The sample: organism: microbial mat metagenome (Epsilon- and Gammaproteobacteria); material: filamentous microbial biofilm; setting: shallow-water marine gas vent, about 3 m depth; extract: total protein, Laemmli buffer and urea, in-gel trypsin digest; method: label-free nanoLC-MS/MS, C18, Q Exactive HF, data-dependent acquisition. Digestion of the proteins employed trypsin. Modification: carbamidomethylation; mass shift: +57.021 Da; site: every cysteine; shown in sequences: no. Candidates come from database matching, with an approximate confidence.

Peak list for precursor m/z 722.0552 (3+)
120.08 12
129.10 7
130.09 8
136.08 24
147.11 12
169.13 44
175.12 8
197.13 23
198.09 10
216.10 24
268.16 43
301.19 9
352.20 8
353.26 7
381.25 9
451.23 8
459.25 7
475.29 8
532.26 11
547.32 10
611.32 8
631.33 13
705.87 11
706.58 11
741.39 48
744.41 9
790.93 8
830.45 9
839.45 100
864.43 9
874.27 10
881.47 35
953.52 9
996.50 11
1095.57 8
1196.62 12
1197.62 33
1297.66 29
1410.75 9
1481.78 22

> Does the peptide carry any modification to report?
No modification to report.

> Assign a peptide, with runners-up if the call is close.
ASTGGLPVALTTVDHLVNWGR
Chance of being right: 98%

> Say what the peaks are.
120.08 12 unassigned
129.10 7 unassigned
130.09 8 unassigned
136.08 24 unassigned
147.11 12 unassigned
169.13 44 internal-PV-CO
175.12 8 y1
197.13 23 internal-PV
198.09 10 internal-TGG-H2O
216.10 24 internal-TGG
268.16 43 internal-GLP
301.19 9 unassigned
352.20 8 unassigned
353.26 7 unassigned
381.25 9 internal-LPVA
451.23 8 unassigned
459.25 7 unassigned
475.29 8 unassigned
532.26 11 y4
547.32 10 unassigned
611.32 8 unassigned
631.33 13 y5
705.87 11 y12 2+
706.58 11 unassigned
741.39 48 y13 2+
744.41 9 y6
790.93 8 y14 2+
830.45 9 y15-H2O 2+
839.45 100 y15 2+
864.43 9 unassigned
874.27 10 unassigned
881.47 35 y7
953.52 9 unassigned
996.50 11 y8
1095.57 8 y9
1196.62 12 y10
1197.62 33 unassigned
1297.66 29 y11
1410.75 9 y12
1481.78 22 y13

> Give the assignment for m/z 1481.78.
The signal at m/z 1481.78 is annotated y13: the last 13 residues (ALTTVDHLVNWGR), charge 1+.

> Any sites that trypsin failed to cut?
No missed cleavages.

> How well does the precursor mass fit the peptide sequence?
The expected m/z is 722.0552, making the error +0.1 ppm.

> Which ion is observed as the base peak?
That peak, m/z 839.45, is y15 2+: the last 15 residues (PVALTTVDHLVNWGR), charge 2+.